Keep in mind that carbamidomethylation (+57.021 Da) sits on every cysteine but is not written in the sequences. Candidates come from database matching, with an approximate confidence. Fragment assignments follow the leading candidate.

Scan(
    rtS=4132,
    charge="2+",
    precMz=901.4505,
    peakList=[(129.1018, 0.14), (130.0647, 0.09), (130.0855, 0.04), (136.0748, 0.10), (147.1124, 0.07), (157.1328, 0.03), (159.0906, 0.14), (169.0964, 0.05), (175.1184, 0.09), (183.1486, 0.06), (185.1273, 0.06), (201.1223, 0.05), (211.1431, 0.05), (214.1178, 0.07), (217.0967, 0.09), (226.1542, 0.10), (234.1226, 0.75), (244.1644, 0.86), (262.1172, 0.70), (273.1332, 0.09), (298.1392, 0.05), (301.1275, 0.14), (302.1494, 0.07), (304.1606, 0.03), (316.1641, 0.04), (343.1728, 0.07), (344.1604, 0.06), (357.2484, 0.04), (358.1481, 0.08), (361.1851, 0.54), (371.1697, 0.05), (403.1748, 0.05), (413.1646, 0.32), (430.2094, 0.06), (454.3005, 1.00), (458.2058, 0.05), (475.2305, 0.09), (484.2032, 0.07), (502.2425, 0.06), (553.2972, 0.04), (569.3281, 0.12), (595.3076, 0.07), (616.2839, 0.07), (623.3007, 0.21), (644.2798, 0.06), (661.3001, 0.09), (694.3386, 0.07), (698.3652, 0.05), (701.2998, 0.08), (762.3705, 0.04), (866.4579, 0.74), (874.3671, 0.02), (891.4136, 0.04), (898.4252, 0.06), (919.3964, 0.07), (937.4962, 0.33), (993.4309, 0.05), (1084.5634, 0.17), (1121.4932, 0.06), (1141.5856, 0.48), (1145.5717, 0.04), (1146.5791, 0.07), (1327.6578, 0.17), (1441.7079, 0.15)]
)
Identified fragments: 147.11 = y1 +K, 244.16 = y2 +P, 357.25 = y3 +L, 454.30 = y4 +P, 569.33 = y5 +D, 698.37 = y6 +E, 866.46 = y8 +PA, 937.50 = y9 +A, 1084.56 = y10 +F, 1141.59 = y11 +G, 1327.66 = y12 +W, 1441.71 = y13 +N, 262.12 = b2 +NF, 361.19 = b3 +V, 475.23 = b4 +N, 661.30 = b5 +W, 129.10 = y1-H2O, 130.09 = y1-NH3, 226.15 = y2-H2O, 762.37 = y14-NH3++, 343.17 = b3-H2O, 344.16 = b3-NH3, 458.21 = b4-NH3, 644.28 = b5-NH3, 701.30 = b6-NH3, 234.12 = a2, 169.10 = int AP, 183.15 = int PL-CO, 211.14 = int PL, 214.12 = int VN, 273.13 = int NW-CO, 298.14 = int PAE, 301.13 = int NW, 316.16 = int FAP, 358.15 = int NWG, 413.16 = int PAED, 623.30 = int PAEDPL, 159.09 = imm. W
Candidate: NFVNWGFAPAEDPLPK [0.99]
Mods: none
Error: +1.6 ppm
Protein match: Aminotransferase (PHATRDRAFT_45701, B7FYK5)
Location: 386-401
Residues the ladder does not order: N1-F2, P9-A10

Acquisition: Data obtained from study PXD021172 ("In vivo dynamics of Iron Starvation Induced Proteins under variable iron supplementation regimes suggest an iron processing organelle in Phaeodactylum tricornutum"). Sample: Phaeodactylum tricornutum. Recorded for this sample: material: cells. Enzyme: trypsin. These spectra were measured on Q Exactive Plus.